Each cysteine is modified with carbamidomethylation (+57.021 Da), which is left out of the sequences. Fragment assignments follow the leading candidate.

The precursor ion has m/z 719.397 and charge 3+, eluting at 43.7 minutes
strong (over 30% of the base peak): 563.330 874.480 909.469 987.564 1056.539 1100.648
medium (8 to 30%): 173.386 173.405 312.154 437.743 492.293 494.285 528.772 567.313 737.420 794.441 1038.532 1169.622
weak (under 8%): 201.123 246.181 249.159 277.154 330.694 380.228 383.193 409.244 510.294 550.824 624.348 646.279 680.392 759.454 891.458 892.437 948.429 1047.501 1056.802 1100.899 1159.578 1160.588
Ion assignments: 246.181 is y_2 | 312.154 is int(PVD) | 330.694 is b_6^2+ | 380.228 is b_7^2+ | 383.193 is int(APVD) | 409.244 is y_3 | 437.743 is b_8^2+ | 492.293 is b_4 | 494.285 is b_9^2+ | 510.294 is y_4 | 528.772 is y_10^2+ | 550.824 is b_10^2+ | 563.330 is b_5 | 567.313 is y_5 | 680.392 is y_6 | 737.420 is y_7 | 759.454 is b_7 | 794.441 is y_8 | 874.480 is b_8 | 891.458 is y_9-H2O | 892.437 is y_9-NH3 | 909.469 is y_9 | 987.564 is b_9 | 1038.532 is y_10-H2O | 1056.539 is y_10 | 1100.648 is b_10 | 1169.622 is y_11
Candidate sequences: {"HILQAPVDLLFN(+0.98)GGIGTYVK": "99%"}
Mods: deamidation on N12; Elemental formula: C101H158N24O28; Explained intensity: 90%; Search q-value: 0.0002; Observed mass: 2155.169 Da; Residues the ladder does not order: H1-Q4, V19-K20

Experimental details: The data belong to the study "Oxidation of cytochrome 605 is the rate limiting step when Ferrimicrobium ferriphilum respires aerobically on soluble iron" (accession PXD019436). Taxon: Ferrimicrobium acidiphilum DSM 19497. Conditions of this sample: run type: fraction series; strain: DSM 19497; material: cells; fraction: basic reverse phase fraction 04. enzyme=trypsin. Precursors were fragmented using HCD; instrument: Orbitrap Fusion.